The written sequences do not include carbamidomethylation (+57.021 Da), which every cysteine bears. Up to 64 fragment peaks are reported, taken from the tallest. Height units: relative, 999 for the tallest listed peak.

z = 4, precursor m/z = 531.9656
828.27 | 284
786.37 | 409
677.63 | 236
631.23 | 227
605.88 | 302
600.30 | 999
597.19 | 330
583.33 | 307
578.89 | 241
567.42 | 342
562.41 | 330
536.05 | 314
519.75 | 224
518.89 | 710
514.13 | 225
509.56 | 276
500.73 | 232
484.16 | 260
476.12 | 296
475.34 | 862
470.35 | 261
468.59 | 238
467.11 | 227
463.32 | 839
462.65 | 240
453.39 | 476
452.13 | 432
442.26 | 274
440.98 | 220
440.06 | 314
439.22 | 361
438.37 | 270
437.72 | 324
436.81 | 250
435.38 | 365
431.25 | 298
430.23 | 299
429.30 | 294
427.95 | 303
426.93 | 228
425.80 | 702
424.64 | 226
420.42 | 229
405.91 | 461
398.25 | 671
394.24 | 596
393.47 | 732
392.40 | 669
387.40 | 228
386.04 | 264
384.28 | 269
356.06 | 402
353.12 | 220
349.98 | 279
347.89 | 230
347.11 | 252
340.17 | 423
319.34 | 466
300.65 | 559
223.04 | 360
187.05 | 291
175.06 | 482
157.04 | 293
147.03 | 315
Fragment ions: [(175.06, "y1"), (319.34, "y3"), (463.32, "y5"), (600.30, "y6"), (786.37, "y8"), (562.41, "y11 2+"), (605.88, "y12 2+"), (187.05, "b2"), (453.39, "b4"), (597.19, "b6"), (828.27, "b9"), (157.04, "y1-H2O")]
Possible sequences:
1. GEQ(deam)HGSSSGSSSSYGQ(deam)HGSGSR (confidence 0.85)
Formula: C81H121N29O39
Error: -2.0 ppm
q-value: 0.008
Protein match: Hornerin (HRNR, Q86YZ3)
Protein positions: 1910-1931
Taxon: Homo sapiens
Measured neutral mass: 2123.833 Da
Order taken from the database: G1-E2, Q3-H4, G5-S6, S7-G9, S12-Y14, G15-Q16, G18-S19, G20-S21

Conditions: Taxon: Homo sapiens. The study examines how suppression of the autism-associated chromatin remodeler CHD8 affects histone marks and alternative splicing in human iPSC-derived neural progenitors. The mass spectrometry part maps the CHD8 interactome by immunoprecipitating endogenous CHD8 from nuclear extracts with two independent antibodies (N- and C-terminal) against IgG controls, in biological replicates. Conditions of this sample: strain: iPSC-derived neural progenitor line GM8330-8; material: nuclear fraction; treatment: CHD8 immunoprecipitation (antibody NB100-60418, C-terminal); extract: co-immunoprecipitate, in-gel trypsin digest. The enzyme used for digestion was trypsin. The instrument in this experiment was Orbitrap Fusion; ions were fragmented by HCD. Low-resolution MS/MS; allow 0.5 m/z on fragment masses.